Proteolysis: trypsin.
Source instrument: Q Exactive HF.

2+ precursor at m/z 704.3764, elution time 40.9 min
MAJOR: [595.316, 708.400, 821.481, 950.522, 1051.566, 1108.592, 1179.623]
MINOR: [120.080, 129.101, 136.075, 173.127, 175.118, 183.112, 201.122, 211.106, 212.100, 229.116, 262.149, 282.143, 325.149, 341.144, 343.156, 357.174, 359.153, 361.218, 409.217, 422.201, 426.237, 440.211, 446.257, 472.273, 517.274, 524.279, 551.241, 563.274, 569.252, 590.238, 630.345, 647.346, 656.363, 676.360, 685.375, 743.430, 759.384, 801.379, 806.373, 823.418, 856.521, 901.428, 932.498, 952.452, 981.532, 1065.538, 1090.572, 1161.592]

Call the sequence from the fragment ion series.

For the precursor at m/z 704.3764 in charge state 2+, the neutral mass is 1406.738 Da.

Take water plus a proton (19.018) as the start and read the y series from the C-terminus:
y1 175.118: +156.100 = R
y2 262.149: +87.031 = S
y3 361.218: +99.069 = V
y4 524.279: +163.061 = Y
y5 595.316: +71.037 = A
y6 708.400: +113.084 = L/I
y7 821.481: +113.081 = L/I
y8 950.522: +129.041 = E
y9 1051.566: +101.044 = T
y10 1108.592: +57.026 = G
y11 1179.623: +71.031 = A
MH+ - last y ion: 228.12 = a gap that may be D + L/I, or E + V (this step gives no order)

b ions read from the N-terminal end; the starting point is a proton (1.007):
b2 229.116: +228.109 = a gap that may be D + L/I, or E + V, or M + P (this step gives no order)
b? 357.174: +128.058 = a gap that may be Q, or A + G (this step gives no order)

Result: (228.109 Da)AGTELLAYVSR, incomplete where a mass is shown. L = Leu or Ile.

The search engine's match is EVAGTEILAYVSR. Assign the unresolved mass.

228.109 = EV (calculated 228.111)
Whole peptide: calculated 1406.741 Da, measured 1406.738.

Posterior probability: 0.99
Explained peaks: 136.075 Imm-Y; 175.118 y1; 201.122 a2; 211.106 b2-18; 229.116 b2; 262.149 y2; 282.143 b3-18; 357.174 b4; 359.153 int AGTE; 361.218 y3; 440.211 b5-18; 524.279 y4; 569.252 b6-18; 595.316 y5; 708.400 y6; 821.481 y7; 950.522 y8; 1051.566 y9; 1090.572 y10-18; 1108.592 y10; 1179.623 y11